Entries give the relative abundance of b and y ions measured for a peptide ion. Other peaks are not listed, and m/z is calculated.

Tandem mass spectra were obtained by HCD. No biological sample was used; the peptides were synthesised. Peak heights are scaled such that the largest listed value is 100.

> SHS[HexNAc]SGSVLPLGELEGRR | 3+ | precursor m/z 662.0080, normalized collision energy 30
175.119	7	y1
194.624	2	y3++
225.098	100	b2
315.688	2	y5++
388.242	5	y3
513.788	8	y9++
570.330	6	y10++
619.864	6	y11++
663.380	7	y12++
691.891	20	y13++
735.407	69	y14++
880.463	16	y15++
1026.569	3	y9

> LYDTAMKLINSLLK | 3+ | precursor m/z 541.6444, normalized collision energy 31
147.113	12	y1
260.197	12	y2
277.155	11	b2
373.281	2	y3
392.182	3	b3
460.313	3	y4
464.813	5	y8++
530.333	7	y9++
565.852	12	y10++
574.356	10	y5
616.376	30	y11++
673.889	100	y12++
687.440	16	y6
755.421	73	y13++
800.524	23	y7
823.402	2	b7
928.619	15	y8
936.486	3	b8
1059.659	8	y9
1130.697	3	y10
1250.645	1	b11

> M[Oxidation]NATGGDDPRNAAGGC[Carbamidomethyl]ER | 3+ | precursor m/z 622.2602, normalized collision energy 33
175.119	2	y1
262.086	7	b2
333.123	5	b3
544.257	100	y10++
578.235	1	y5
687.794	1	y13++
716.305	8	y14++
766.829	10	y15++
802.348	6	y16++
834.352	2	y8
859.369	2	y17++

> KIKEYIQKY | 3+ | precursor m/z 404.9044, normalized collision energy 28
182.081	81	y1
242.186	24	b2
250.166	6	b4++
276.163	13	y4++
310.176	59	y2
331.697	11	b5++
357.695	6	y5++
388.239	11	b6++
422.216	17	y6++
438.235	63	y3
452.269	9	b7++
486.263	50	y7++
499.324	6	b4
516.316	9	b8++
542.805	100	y8++
551.319	46	y4
662.387	20	b5
714.382	17	y5
775.471	11	b6
843.425	26	y6
903.530	15	b7
971.520	6	y7